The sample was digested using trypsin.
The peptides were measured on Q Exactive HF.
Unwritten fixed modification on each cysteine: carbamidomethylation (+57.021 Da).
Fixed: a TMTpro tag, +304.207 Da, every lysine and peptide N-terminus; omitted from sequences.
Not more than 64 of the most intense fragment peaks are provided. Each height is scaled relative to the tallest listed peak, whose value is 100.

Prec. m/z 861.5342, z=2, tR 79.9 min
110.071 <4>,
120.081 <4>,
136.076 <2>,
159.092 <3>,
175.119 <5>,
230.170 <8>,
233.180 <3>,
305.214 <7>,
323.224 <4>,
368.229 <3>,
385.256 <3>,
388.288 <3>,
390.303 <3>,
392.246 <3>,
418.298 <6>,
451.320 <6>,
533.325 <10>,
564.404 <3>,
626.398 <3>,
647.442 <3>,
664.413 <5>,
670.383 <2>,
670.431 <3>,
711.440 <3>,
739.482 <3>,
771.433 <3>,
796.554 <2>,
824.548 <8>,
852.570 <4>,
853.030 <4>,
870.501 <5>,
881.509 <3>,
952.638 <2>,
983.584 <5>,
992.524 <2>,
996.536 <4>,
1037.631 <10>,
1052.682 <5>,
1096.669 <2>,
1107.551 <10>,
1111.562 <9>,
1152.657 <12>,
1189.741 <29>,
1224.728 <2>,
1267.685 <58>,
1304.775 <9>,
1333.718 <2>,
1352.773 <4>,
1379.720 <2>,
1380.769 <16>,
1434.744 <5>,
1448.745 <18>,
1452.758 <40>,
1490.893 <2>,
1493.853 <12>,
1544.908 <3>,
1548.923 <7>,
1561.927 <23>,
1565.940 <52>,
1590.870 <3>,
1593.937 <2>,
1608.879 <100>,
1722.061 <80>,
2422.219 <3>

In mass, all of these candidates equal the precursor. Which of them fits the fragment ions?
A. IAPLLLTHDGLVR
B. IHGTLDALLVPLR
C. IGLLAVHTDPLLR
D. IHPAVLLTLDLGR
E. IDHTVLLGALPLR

E, that is, IDHTVLLGALPLR. b and y ions with a match: 3 for A, 4 for B, 4 for C, 3 for D and 16 for E.

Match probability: 0.99
Identified fragments: imm. H at 110.071 | y1 at 175.119 | cleaved tag at 305.214 | y3-NH3 at 368.229 | y3 at 385.256 | a1 at 390.303 | b1 at 418.298 | b2 at 533.325 | y6 at 626.398 | b3 at 670.383 | y7 at 739.482 | b4 at 771.433 | y8 at 852.570 | b5 at 870.501 | b6 at 983.584 | y10 at 1052.682 | b7 at 1096.669 | y11 at 1189.741 | b9 at 1224.728 | y12 at 1304.775 | parent at 1722.061